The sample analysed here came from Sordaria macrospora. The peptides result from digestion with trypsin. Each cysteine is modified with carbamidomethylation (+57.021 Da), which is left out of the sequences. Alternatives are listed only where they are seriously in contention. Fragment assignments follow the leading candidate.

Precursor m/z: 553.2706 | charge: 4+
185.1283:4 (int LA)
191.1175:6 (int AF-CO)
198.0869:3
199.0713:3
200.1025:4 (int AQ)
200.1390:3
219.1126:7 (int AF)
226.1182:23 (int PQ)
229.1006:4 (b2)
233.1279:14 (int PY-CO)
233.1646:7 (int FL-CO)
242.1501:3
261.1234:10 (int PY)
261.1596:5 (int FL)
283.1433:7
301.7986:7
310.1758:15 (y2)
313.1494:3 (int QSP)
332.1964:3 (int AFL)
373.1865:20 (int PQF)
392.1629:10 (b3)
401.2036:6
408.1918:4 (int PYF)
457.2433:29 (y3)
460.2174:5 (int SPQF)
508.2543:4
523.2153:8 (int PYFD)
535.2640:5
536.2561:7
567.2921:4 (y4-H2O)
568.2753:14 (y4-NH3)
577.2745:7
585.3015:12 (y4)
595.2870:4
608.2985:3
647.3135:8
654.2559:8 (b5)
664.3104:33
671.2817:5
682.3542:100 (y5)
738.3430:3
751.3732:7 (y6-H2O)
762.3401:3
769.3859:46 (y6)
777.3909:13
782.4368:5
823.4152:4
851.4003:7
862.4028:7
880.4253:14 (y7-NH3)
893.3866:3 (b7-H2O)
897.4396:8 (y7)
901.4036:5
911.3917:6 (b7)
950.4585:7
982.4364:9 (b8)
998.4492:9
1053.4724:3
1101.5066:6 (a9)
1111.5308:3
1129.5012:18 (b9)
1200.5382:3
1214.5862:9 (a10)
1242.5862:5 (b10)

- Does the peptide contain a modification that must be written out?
  No, none.

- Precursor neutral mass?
  2209.053 Da, the result of (m/z minus 1.00728) times 4.

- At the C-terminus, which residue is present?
  Lysine, symbol K.

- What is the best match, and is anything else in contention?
  MPYFDKEAFLAQSPQFYK (confidence 0.99)
Likely also present: IQGAIALDVLSACGAAK (3+, m/z 553.30): b2 242.1501, y6 577.2745, y7 664.3104, y8 777.3909, b8 782.4368